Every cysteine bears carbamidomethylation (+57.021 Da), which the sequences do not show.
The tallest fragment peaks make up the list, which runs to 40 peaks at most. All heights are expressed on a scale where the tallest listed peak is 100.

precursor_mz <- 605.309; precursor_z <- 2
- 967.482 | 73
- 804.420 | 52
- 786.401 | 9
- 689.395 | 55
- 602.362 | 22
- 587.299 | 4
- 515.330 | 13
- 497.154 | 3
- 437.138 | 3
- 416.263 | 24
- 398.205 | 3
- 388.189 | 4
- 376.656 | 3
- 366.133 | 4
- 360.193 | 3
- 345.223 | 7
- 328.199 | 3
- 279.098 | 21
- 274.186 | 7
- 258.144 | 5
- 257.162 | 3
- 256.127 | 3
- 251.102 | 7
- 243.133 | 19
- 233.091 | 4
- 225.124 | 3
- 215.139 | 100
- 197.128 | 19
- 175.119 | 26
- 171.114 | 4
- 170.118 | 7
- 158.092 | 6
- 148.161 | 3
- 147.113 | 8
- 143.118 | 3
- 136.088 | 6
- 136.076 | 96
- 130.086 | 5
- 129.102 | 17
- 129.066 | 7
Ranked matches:
- EIYDSSVAAVR, probability 99%
Formula: C52H84N14O19; Monoisotopic mass: 1208.6037 Da; Source protein: AMP nucleosidase (amn, Q1LAT2); Location: 34-44; Species: Cupriavidus metallidurans; Measured neutral mass: 1208.603 Da
Peak identities:
- 967.482 | 73 [y9]
- 804.420 | 52 [y8]
- 786.401 | 9 [y8-H2O]
- 689.395 | 55 [y7]
- 602.362 | 22 [y6]
- 587.299 | 4 [none]
- 515.330 | 13 [y5]
- 497.154 | 3 [none]
- 437.138 | 3 [none]
- 416.263 | 24 [y4]
- 398.205 | 3 [none]
- 388.189 | 4 [b3-H2O]
- 376.656 | 3 [none]
- 366.133 | 4 [none]
- 360.193 | 3 [none]
- 345.223 | 7 [y3]
- 328.199 | 3 [y3-NH3]
- 279.098 | 21 [internal-YD]
- 274.186 | 7 [y2]
- 258.144 | 5 [internal-SVA]
- 257.162 | 3 [y2-NH3]
- 256.127 | 3 [none]
- 251.102 | 7 [internal-YD-CO]
- 243.133 | 19 [b2]
- 233.091 | 4 [none]
- 225.124 | 3 [b2-H2O]
- 215.139 | 100 [a2]
- 197.128 | 19 [none]
- 175.119 | 26 [y1]
- 171.114 | 4 [internal-VA]
- 170.118 | 7 [none]
- 158.092 | 6 [y1-NH3]
- 148.161 | 3 [none]
- 147.113 | 8 [none]
- 143.118 | 3 [internal-VA-CO]
- 136.088 | 6 [none]
- 136.076 | 96 [Imm-Y]
- 130.086 | 5 [none]
- 129.102 | 17 [none]
- 129.066 | 7 [none]

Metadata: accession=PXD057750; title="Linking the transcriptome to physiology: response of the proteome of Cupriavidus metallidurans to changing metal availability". The sample analysed here came from Cupriavidus metallidurans CH34. Conditions of this sample: medium: Tris-buffered mineral salt medium with sodium gluconate. The digesting enzyme was trypsin. Fragment spectra were generated by HCD and measured on Orbitrap Exploris 480.